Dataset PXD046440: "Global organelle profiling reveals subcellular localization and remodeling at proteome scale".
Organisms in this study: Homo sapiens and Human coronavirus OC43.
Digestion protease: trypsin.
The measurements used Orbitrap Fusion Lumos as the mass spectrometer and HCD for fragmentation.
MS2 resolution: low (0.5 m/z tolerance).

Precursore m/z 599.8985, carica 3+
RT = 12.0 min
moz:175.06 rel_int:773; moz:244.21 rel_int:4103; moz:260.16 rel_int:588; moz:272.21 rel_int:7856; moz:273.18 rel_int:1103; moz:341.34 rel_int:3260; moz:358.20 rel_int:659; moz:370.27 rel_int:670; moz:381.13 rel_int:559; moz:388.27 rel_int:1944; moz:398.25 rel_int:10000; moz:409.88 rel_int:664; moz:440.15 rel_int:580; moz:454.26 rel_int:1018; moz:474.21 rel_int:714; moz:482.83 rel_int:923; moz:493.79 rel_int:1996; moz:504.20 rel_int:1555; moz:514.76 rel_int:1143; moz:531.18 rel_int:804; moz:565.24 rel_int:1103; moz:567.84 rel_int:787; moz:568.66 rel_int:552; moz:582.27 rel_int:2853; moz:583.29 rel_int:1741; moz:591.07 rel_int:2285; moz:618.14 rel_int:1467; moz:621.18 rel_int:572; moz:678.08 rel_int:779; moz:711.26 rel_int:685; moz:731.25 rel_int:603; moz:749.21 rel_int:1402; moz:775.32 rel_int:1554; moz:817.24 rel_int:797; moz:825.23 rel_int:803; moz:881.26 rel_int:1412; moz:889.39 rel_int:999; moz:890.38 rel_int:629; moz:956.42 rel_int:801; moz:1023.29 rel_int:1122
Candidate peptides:
#1 KDDGDSMC(cam)GGPGM(ox)SDPR (near certain)
Mass error: -1.5 ppm | Bond coverage: 10 of 16 | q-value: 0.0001 | Source protein: CLIP-associating protein 2 (CLASP2, O75122) | Organism: Homo sapiens | Order taken from the database: K1-D2, D3-D5, P11-G12, S14-D15
Peak labels:
y1 +R: 175.06
y2 +P: 272.21
y4 +SD: 474.21
y5 +M(ox): 621.18
y7 +PG: 775.32
y7^2: 388.27
y9 +GG: 889.39
y11^2 +MC(cam): 591.07
b2 +KD: 244.21
b5 +DGD: 531.18
b6 +S: 618.14
b7 +M: 749.21
b10 +C(cam)GG: 1023.29
y14-18^2: 711.26
b4-18: 398.25
b7-18: 731.25
y9 13C: 890.38